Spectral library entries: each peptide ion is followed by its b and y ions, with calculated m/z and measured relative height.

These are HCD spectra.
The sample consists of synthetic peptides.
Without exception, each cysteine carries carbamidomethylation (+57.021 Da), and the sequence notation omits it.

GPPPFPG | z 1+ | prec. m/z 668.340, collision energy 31
155.0815 0.430 = b2, 173.0921 0.100 = y2, 252.1343 0.300 = b3, 320.1605 0.050 = y3, 349.1870 0.150 = b4, 417.2133 0.060 = y4,
496.2554 0.400 = b5, 514.2660 1.000 = y5, 593.3082 0.050 = b6, 611.3188 0.050 = y6

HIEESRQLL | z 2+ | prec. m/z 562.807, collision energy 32
132.1019 0.020 = y1, 251.1503 0.330 = b2, 376.6879 0.020 = b6²⁺, 380.1928 0.020 = b3, 440.7172 0.060 = b7²⁺, 497.2592 0.090 = b8²⁺,
509.2354 0.030 = b4, 616.3777 0.140 = y5, 745.4203 0.140 = y6, 752.3686 0.020 = b6, 874.4629 1.000 = y7, 987.5469 0.470 = y8

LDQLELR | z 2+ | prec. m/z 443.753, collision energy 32
175.1190 0.210 = y1, 229.1183 0.220 = b2, 288.2030 0.490 = y2, 357.1768 0.110 = b3, 417.2456 0.440 = y3, 530.3297 0.540 = y4,
658.3882 0.880 = y5, 773.4152 1.000 = y6

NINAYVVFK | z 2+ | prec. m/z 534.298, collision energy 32
147.1128 0.110 = y1, 228.1343 0.300 = b2, 294.1812 0.310 = y2, 342.1772 0.070 = b3, 393.2496 0.330 = y3, 413.2143 0.030 = b4,
492.3181 0.200 = y4, 655.3813 0.190 = y5, 726.4185 0.250 = y6, 840.4614 1.000 = y7, 953.5455 0.020 = y8